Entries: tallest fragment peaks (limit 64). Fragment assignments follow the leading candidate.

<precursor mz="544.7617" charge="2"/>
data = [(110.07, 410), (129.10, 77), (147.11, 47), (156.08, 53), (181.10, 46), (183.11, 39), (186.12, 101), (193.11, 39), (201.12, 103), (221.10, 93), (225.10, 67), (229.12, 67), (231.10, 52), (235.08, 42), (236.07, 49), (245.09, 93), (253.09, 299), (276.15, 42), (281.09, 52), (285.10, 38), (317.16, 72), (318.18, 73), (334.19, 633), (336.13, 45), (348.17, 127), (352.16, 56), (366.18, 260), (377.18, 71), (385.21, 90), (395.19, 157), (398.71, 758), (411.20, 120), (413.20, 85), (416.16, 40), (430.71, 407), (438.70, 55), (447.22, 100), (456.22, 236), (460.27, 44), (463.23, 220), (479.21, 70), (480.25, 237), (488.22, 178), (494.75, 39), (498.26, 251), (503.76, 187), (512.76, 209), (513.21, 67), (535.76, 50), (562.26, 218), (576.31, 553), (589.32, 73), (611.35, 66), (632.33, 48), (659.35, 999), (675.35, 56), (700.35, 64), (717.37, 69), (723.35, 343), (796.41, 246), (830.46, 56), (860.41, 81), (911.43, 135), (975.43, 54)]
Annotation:
mz,ion
110.07,imm H
186.12,y1-NH3
201.12,a2
229.12,b2
317.16,y2-NH3
334.19,y2
348.17,b3-H2O
366.18,b3
398.71,y6-CH4SO^2
430.71,y6^2
456.22,y7-CH4SO^2
463.23,y3
479.21,y7-H2O^2
488.22,y7^2
512.76,p-CH4SO^2
513.21,b4
535.76,p-H2O^2
576.31,y4
659.35,y5-CH4SO
723.35,y5
796.41,y6-CH4SO
860.41,y6
911.43,y7-CH4SO
975.43,y7
Top hit: IDHM[Oxidation]LEMR[Dimethyl] [high]
Modified residues: oxidation on M4 and dimethylation on R8
Formula: C45H77N13O14S2
Theoretical neutral mass: 1087.5154 Da
Error: -6.0 ppm
Precursor neutral mass: 1087.509 Da
Order not shown by the fragments: M7-R8

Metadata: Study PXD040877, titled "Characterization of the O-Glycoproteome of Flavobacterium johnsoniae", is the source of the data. The sample was prepared from Flavobacterium johnsoniae UW101. Recorded for this sample: strain: UW101; material: soluble fraction; extract: SDS-PAGE gel bands, trypsin digest. Cleavage enzyme: trypsin. Acquisition was done on Orbitrap Fusion Lumos.